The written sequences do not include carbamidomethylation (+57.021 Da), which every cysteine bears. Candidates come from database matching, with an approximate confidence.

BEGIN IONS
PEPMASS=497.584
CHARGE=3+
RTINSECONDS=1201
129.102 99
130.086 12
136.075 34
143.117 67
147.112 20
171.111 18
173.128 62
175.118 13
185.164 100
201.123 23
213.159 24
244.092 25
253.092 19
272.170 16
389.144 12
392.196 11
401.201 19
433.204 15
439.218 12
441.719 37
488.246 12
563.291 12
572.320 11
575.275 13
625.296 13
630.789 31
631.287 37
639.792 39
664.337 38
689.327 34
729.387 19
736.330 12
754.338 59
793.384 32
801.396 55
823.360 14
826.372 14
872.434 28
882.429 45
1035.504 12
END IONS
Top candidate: IVENYAHTQYPR
Conf.: 0.99
Monoisotopic mass: 1489.7314 Da
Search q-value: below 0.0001
From protein: Phosphatidylinositol transfer protein N-terminal domain-containing protein (CELE_Y54F10AR.1, Q965T2)
Location: 210-221
Species: Caenorhabditis elegans
Measured neutral mass: 1489.730 Da
What each peak is: 136.075 imm(Y), 175.118 y1, 185.164 a2, 213.159 b2, 244.092 int EN, 272.170 y2, 392.196 y6-18^2, 401.201 y6^2, 439.218 b4-17, 563.291 y4, 575.275 y9^2, 630.789 y10-18^2, 631.287 y10-17^2, 639.792 y10^2, 664.337 y5, 689.327 y11^2, 801.396 y6, 872.434 y7, 1035.504 y8

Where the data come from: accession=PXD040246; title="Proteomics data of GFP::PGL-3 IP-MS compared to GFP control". Sample: Caenorhabditis elegans. Recorded for this sample: material: embryos; treatment: heat stress (26 °C); extract: GFP-Trap immunoprecipitation. Digested with trypsin. Mass spectrometer Orbitrap Exploris 480, fragmentation HCD.